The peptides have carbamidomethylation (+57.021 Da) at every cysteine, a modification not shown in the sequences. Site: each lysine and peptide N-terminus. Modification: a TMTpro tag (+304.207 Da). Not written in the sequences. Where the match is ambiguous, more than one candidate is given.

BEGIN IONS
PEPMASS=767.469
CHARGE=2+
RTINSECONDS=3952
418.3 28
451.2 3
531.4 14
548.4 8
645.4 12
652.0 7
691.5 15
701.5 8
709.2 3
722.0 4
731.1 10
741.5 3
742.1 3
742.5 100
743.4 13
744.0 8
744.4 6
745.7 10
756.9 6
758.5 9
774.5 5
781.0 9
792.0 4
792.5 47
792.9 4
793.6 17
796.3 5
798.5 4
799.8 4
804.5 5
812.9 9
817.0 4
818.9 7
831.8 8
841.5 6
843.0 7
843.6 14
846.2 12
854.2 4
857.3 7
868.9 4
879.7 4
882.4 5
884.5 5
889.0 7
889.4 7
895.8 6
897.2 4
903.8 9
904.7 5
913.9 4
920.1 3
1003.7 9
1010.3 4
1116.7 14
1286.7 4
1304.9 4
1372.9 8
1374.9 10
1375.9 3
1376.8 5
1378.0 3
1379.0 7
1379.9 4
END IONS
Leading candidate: ILCTPPPK
Posterior probability: 99%
PTMs: only the fixed ones; Formula: C58[13C]14H122N12[15N]4O17S; Explained intensity: 50%; Backbone bonds with an ion: 7 of 7; Measured neutral mass: 1532.923 Da; Order taken from the database: none
Peak labels: 418.3 (b1), 451.2 (y1), 531.4 (b2), 548.4 (y2), 645.4 (y3), 691.5 (b3), 742.5 (y4), 743.4 (y4 isotope), 758.5 (precursor-18^2), 774.5 (b4-18), 792.5 (b4), 843.6 (y5), 889.4 (b5), 1003.7 (y6), 1116.7 (y7)

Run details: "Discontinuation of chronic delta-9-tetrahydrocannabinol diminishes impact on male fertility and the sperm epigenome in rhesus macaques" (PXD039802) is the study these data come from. This sample is of Macaca mulatta origin. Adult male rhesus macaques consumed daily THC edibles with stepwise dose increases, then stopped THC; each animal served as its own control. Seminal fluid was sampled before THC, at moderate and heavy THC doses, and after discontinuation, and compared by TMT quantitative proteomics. The enzyme used for digestion was trypsin. The peptides were measured on Orbitrap Fusion. Fragment masses are of low resolution, good to about 0.5 m/z.